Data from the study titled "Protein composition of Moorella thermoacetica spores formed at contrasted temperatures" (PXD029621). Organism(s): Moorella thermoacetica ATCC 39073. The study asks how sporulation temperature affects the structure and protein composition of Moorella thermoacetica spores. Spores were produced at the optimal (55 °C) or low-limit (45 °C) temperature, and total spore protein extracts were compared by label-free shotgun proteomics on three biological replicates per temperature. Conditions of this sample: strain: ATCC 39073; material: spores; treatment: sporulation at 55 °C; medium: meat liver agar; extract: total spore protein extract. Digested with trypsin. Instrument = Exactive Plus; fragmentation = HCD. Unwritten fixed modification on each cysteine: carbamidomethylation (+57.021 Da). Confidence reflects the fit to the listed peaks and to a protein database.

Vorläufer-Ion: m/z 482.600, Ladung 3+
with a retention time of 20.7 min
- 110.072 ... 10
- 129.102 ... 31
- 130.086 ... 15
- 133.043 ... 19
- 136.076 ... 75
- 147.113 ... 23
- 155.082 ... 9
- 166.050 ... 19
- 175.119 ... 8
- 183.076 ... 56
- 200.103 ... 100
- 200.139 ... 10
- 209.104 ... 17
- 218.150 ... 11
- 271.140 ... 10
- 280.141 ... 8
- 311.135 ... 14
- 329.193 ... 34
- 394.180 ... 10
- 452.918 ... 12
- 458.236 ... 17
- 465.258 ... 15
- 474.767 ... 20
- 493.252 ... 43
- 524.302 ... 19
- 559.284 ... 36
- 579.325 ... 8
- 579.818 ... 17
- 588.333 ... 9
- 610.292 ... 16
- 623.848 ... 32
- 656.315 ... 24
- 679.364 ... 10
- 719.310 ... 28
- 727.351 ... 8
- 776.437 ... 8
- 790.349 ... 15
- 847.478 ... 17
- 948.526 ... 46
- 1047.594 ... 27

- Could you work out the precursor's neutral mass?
  The m/z less the proton mass (1.00728), all multiplied by 3, is 1444.778 Da.

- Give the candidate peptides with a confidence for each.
  AQAQVTAARPYAAK 0.99

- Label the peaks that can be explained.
  147.113 y1
218.150 y2
776.437 y7
847.478 y8
948.526 y9
474.767 y9(2+)
1047.594 y10
524.302 y10(2+)
588.333 y11(2+)
623.848 y12(2+)
200.103 b2
271.140 b3
129.102 y1-H2O
130.086 y1-NH3
200.139 y2-H2O
579.325 y11-H2O(2+)
579.818 y11-NH3(2+)
679.364 y13-NH3(2+)
183.076 b2-NH3
136.076 imm(Y)
Likely interfering peptide: AHAGGVYACTEGPR (3+), giving y1 175.119, b2 209.104, b3 280.141, y3 329.193, b5 394.180, y4 458.236, b6 493.252, y5 559.284, b7 656.315, y6 719.310, b8 727.351, y7 790.349